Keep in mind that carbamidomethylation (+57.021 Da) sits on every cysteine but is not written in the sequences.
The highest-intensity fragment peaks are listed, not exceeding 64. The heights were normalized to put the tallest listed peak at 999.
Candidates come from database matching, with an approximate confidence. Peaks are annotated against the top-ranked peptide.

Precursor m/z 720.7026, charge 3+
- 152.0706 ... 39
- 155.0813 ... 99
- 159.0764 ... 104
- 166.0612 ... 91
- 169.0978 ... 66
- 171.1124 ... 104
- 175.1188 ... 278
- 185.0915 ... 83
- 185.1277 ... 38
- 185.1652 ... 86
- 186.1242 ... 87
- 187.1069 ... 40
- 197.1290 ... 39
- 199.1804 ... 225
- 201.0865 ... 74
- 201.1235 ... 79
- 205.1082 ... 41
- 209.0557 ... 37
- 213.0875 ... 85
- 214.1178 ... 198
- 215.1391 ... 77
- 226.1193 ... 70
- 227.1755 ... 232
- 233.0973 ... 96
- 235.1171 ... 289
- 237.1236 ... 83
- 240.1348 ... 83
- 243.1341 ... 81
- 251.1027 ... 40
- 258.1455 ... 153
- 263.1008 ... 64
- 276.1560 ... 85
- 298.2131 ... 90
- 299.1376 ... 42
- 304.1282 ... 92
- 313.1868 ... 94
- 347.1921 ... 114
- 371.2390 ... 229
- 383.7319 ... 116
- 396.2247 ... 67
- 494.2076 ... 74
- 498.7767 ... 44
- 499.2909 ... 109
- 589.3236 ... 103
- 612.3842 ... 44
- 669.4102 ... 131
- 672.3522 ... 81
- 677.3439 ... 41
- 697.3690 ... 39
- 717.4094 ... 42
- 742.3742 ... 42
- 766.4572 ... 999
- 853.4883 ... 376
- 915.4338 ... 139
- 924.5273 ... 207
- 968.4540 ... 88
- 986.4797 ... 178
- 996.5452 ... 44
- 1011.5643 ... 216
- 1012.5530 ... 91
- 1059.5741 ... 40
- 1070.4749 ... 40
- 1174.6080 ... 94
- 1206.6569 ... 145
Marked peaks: 155.0813 [internal PG]; 159.0764 [internal SA]; 171.1124 [internal GL]; 175.1188 [y1]; 185.0915 [internal SP]; 185.1277 [internal LA]; 186.1242 [y3^2]; 197.1290 [internal PV]; 199.1804 [a2]; 226.1193 [internal QP]; 227.1755 [b2]; 251.1027 [internal YS]; 298.2131 [b3]; 371.2390 [y3]; 383.7319 [y7^2]; 396.2247 [internal PGLQ]; 612.3842 [y5]; 669.4102 [y6]; 766.4572 [y7]; 853.4883 [y8]; 915.4338 [b11]; 924.5273 [y9]; 968.4540 [b12-H2O]; 986.4797 [b12]; 1011.5643 [y10]; 1174.6080 [y11]
Assignment: LLAACGGGSAGAYSASPGLQPVR (0.99)
Modified residues: only the fixed ones
Theoretical neutral mass: 2159.0793 Da
Error: +3.1 ppm
Explained intensity: 58%
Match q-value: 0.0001
Measured neutral mass: 2159.086 Da

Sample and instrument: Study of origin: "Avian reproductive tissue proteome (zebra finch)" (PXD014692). The sample under study is from Taeniopygia guttata. Sample conditions: run type: fraction series; extract: RIPA buffer protein extract, SDS-PAGE in-gel tryptic digest. The sample was digested using trypsin. For these measurements the instrument was Q Exactive and fragmentation was done by HCD.